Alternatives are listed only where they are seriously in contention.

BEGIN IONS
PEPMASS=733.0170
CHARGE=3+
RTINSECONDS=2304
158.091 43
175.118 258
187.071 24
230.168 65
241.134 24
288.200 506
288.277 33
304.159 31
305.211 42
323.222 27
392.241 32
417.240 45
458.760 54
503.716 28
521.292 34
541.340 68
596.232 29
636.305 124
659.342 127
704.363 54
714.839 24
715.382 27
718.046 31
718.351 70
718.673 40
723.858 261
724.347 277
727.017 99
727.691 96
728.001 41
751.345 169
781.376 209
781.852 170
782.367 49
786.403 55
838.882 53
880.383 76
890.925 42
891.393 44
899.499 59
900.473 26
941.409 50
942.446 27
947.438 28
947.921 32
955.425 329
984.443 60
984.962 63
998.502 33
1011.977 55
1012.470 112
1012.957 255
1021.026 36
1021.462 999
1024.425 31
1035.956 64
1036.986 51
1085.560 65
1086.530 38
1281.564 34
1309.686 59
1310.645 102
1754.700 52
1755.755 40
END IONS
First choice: [TMTpro]-SEDDESGAGELTREELR (confidence 99%)
Molecular formula: C82[13C]7H146N24[15N]2O38
Calculated monoisotopic mass: 2196.0467 Da
Intensity explained: 48%
Bonds covered: 10 of 16
Protein: DNA replication licensing factor MCM7 (MCM7, P33993)
Residues: 309-325
Organism: Homo sapiens
Measured neutral mass: 2196.029 Da
Order taken from the database: S6-G7, A8-E10, L11-E14
Interpreted peaks: y1-NH3 158.091; y1 175.118; internal GE 187.071; y2 288.200; intact tag 305.211; b1 392.241; y3 417.240; y7++ 458.760; b2 521.292; b3 636.305; y12++ 659.342; y13-H2O++ 714.839; y13++ 723.858; parent-H2O+++ 727.017; b4 751.345; y14++ 781.376; y6-NH3 786.403; y15++ 838.882; b5 880.383; b14++ 890.925; y7-NH3 899.499; b15++ 955.425; b16++ 1011.977; b16++ 13C 1012.470; b7 1024.425; y9-NH3 1085.560; b10 1281.564

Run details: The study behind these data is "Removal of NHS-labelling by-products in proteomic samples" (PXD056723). Organisms in this study: Homo sapiens and Bos taurus. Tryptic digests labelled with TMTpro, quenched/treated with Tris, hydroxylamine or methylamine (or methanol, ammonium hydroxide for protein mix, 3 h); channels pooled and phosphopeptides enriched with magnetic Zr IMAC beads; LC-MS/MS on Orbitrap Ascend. Sample conditions: strain: Expi293; material: cell line tryptic peptides; treatment: Tris quench. The protease here was trypsin. Fragment spectra were generated by HCD and measured on Orbitrap Ascend.